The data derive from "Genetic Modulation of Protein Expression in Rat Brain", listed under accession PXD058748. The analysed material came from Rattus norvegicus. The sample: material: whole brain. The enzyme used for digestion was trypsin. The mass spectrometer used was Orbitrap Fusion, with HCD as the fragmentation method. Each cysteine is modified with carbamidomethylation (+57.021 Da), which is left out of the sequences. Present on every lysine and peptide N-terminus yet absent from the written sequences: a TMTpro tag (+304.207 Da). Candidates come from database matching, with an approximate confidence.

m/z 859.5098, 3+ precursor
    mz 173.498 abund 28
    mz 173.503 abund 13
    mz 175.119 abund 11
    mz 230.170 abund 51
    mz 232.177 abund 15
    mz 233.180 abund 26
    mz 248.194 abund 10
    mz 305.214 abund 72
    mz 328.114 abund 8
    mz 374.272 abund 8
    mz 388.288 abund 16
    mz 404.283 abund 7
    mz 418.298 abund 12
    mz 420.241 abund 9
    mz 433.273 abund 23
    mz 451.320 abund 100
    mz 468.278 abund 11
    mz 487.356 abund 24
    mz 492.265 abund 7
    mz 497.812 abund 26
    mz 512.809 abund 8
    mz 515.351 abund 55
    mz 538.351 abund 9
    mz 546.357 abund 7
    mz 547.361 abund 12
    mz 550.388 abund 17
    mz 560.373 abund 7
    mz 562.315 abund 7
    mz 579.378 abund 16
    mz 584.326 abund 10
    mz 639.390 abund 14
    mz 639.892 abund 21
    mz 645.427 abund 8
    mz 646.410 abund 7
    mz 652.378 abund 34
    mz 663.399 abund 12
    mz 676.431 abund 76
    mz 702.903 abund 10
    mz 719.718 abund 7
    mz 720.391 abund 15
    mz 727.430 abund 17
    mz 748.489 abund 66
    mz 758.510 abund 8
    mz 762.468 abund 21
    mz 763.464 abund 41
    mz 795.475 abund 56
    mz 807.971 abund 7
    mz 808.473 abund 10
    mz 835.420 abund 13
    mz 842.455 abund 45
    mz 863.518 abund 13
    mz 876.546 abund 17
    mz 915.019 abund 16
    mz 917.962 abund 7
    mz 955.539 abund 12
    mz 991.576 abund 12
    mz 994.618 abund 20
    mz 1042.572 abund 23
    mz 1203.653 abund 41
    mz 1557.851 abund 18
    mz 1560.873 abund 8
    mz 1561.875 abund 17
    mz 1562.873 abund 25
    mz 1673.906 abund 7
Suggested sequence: QEKPPDTPIVDPTVK [0.99]
Modified residues: only the fixed ones
Explained intensity: 31%
Cleavages seen: 10 of 14
Identified fragments:
305.214 → cleaved tag
433.273 → b_1
451.320 → y_1
497.812 → b_3(2+)
550.388 → y_2
562.315 → b_2
652.378 → b_6(2+)
702.903 → b_7(2+)
748.489 → y_4
807.971 → b_9(2+)
808.473 → b_9(2+) iso1
863.518 → y_5
915.019 → b_11(2+)
994.618 → b_3